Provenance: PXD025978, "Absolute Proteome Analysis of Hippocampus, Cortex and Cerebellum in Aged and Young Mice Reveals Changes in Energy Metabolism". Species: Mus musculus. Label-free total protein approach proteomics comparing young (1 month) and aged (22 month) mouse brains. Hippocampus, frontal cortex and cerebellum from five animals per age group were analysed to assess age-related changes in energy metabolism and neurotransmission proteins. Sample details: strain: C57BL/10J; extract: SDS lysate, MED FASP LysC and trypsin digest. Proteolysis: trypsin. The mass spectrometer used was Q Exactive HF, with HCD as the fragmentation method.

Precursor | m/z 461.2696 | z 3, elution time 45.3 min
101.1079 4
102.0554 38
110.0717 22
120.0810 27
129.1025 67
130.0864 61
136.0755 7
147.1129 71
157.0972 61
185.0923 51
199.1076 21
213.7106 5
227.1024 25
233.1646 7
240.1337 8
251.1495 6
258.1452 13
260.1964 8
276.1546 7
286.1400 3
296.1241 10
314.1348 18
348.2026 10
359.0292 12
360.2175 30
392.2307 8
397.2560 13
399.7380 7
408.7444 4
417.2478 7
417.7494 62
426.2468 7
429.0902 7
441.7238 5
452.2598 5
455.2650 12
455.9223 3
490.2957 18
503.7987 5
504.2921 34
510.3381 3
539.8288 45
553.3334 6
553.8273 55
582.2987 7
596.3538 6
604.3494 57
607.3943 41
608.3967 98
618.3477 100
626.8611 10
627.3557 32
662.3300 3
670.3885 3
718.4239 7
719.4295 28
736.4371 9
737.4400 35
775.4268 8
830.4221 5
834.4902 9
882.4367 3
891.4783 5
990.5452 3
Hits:
* (-17.03)-QGRSGLIRGVVEK | highly likely, 90%
Mods: cyclisation to pyroglutamate on the N-terminus
Precursor error: +2.3 ppm
Cleavages seen: 5 of 12
Neutral mass: 1380.787 Da
Peak labels: {"101.1079": "immonium K", "102.0554": "immonium E", "129.1025": "y1-H2O", "130.0864": "y1-NH3", "147.1129": "y1", "258.1452": "y2-H2O", "276.1546": "y2", "426.2468": "b8^2", "455.2650": "precursor-H2O^3", "504.2921": "b10^2", "553.8273": "b11^2", "582.2987": "b6", "618.3477": "b12^2", "670.3885": "y6-NH3", "891.4783": "b9-NH3", "990.5452": "b10-NH3"}